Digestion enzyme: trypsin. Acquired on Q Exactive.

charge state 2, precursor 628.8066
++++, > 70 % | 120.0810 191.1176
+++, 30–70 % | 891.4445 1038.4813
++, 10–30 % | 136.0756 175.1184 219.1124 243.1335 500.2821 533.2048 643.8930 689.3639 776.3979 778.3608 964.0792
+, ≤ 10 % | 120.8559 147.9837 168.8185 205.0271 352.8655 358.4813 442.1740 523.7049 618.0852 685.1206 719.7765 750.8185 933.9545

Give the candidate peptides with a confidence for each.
{"AFFDSTGGLWR": 0.99}

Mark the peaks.
120.0810 (Imm-F) | 191.1176 (a2) | 891.4445 (y8) | 1038.4813 (y9) | 219.1124 (b2) | 776.3979 (y7) | 175.1184 (y1) | 689.3639 (y6)

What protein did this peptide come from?
NAD(P)H dehydrogenase (quinone) (LOC112274137, A9U3P8, Physcomitrium patens), residues 193 to 203.

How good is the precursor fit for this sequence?
By calculation the m/z is 628.8066, which means an error of +0.1 ppm.

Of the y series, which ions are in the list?
y1, y6, y7, y8 and y9.